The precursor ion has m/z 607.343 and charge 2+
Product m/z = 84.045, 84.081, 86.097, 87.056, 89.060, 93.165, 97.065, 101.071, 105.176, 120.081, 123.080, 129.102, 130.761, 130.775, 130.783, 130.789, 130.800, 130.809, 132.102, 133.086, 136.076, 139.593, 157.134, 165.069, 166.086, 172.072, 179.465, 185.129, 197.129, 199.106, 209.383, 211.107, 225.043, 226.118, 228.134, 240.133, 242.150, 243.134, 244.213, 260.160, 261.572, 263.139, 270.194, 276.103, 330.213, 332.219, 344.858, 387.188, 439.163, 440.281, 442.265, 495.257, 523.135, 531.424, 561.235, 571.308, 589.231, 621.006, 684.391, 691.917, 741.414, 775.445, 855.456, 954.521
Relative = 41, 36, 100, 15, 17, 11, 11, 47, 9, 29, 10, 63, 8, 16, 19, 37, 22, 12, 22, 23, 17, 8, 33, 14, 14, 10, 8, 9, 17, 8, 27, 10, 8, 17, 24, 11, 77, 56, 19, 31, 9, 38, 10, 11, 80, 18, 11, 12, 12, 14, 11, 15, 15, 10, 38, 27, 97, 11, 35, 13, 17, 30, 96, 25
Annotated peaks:
* 132.10 = y(1) +L
* 260.16 = y(2) +Q
* 185.13 = b(2) +AL
* 442.27 = b(4) +KE
* 571.31 = b(5) +E
* 684.39 = b(6) +I
* 741.41 = b(7) +G
* 855.46 = b(8) +N
* 954.52 = b(9) +V
* 242.15 = y(2)-H2O
* 243.13 = y(2)-NH3
* 157.13 = a(2)
* 387.19 = int(KEE)
* 84.05 = Imm-E-H2O
* 84.08 = Imm-K-NH3
* 86.10 = Imm-L/I
* 87.06 = Imm-N
* 101.07 = Imm-Q
Candidates, best first:
1) ALKEEIGNVQL	0.99
Mods: none
Backbone bonds with an ion: 8 of 10
Protein's organism: Homo sapiens

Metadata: Organism of origin: Homo sapiens. Recorded for this sample: material: leukemic blasts; clinical group: acute myeloid leukemia; extract: MHC class I peptides. Enzyme field: none; sample not digested. The measurements were made on Q Exactive HF.